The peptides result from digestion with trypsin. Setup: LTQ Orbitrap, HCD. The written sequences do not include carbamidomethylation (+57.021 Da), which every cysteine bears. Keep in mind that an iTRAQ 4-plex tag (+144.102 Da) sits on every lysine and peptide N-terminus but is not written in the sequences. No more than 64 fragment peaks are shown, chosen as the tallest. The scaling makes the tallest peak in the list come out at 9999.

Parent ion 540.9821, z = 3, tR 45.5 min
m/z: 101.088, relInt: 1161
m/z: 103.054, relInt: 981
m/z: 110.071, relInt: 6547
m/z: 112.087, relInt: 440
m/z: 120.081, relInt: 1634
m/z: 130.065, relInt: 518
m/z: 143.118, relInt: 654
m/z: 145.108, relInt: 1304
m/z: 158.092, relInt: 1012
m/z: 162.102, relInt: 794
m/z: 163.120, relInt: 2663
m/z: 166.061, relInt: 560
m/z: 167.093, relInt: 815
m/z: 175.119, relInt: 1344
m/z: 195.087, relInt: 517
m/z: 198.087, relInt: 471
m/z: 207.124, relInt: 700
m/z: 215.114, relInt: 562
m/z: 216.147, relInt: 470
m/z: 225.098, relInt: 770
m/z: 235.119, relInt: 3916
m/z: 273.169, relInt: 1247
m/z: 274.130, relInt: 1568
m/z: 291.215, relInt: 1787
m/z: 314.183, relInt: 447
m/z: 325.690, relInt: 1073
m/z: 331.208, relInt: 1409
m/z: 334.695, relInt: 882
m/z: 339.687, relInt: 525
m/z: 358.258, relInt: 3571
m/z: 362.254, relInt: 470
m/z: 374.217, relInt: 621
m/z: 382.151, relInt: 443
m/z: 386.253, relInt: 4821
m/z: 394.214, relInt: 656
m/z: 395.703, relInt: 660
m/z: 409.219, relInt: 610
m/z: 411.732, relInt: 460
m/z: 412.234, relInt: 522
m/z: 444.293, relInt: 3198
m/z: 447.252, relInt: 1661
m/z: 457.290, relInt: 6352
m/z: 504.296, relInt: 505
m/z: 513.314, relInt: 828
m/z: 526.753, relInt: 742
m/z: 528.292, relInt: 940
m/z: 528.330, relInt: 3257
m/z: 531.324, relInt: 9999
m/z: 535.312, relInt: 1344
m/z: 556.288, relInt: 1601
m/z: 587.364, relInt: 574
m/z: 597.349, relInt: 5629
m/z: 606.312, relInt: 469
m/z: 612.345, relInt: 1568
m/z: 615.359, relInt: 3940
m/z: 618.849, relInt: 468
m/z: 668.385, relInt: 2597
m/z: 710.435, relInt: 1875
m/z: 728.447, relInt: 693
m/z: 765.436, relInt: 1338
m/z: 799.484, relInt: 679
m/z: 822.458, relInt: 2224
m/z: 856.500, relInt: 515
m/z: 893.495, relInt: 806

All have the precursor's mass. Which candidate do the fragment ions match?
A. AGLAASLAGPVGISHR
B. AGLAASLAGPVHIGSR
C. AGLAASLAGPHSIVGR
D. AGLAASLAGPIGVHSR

C
The matched b and y ions number 17 for A, 17 for B, 20 for C and 17 for D.

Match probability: 99%
Fragment annotation:
m/z 110.071: imm H
m/z 112.087: imm R-NH3
m/z 145.108: whole tag
m/z 158.092: y1-NH3
m/z 175.119: y1
m/z 207.124: PH-CO internal
m/z 215.114: y2-NH3
m/z 216.147: b1
m/z 225.098: HS internal
m/z 235.119: PH internal
m/z 273.169: b2
m/z 314.183: y3-NH3
m/z 325.690: y6-H2O^2
m/z 331.208: y3
m/z 334.695: y6^2
m/z 358.258: a3
m/z 374.217: y7-H2O^2
m/z 386.253: b3
m/z 411.732: y8^2
m/z 444.293: y4
m/z 447.252: y9^2
m/z 457.290: b4
m/z 513.314: y5-H2O
m/z 528.330: b5
m/z 531.324: y5
m/z 535.312: precursor-NH3^3
m/z 587.364: a6
m/z 597.349: b6-H2O
m/z 615.359: b6
m/z 668.385: y6
m/z 710.435: b7-H2O
m/z 728.447: b7
m/z 765.436: y7
m/z 799.484: b8
m/z 822.458: y8
m/z 856.500: b9
m/z 893.495: y9